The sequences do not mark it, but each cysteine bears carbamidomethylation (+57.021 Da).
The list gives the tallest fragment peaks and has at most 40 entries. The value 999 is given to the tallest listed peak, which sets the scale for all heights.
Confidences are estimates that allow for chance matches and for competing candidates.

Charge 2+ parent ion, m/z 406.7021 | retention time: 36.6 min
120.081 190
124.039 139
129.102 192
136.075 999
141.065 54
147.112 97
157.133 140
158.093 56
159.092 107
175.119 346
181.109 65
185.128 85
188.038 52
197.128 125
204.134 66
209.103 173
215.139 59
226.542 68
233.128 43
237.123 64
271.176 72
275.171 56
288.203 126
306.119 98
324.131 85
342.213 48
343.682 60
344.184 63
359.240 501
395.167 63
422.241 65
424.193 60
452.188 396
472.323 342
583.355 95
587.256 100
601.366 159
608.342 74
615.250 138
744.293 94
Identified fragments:
147.112: y1+ +K
204.134: y2+ +G
275.171: y3+ +A
422.241: y4+ +F
608.342: y6+ +SV
129.102: y1-H2O+
141.065: b2-CH4SO+
120.081: imm F
Proposed peptides:
1) GM(ox)SVFAGK 90%
Modified residues: oxidation on M2
Chemical formula: C35H57N9O11S
Intensity explained: 14%
Backbone bonds with an ion: 5 of 7
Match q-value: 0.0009
Organism: Fervidobacterium pennivorans
Order not shown by the fragments: G1-M2, S3-V4
Further peaks fit a co-eluting peptide: HADAGYEIAIR, 3+, precursor 405.88. Ions: y1+ 175.119, b2+ 209.103, y2+ 288.203, b3+ 324.131, y3+ 359.240, b4+ 395.167, b5+ 452.188, y4+ 472.323, y5+ 601.366, b6+ 615.250, b7+ 744.293

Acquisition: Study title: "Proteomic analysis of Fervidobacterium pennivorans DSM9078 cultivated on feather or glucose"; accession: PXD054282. Sample from Fervidobacterium pennivorans DSM 9078. For digestion, trypsin was used. Analysis was carried out on Orbitrap Exploris 480.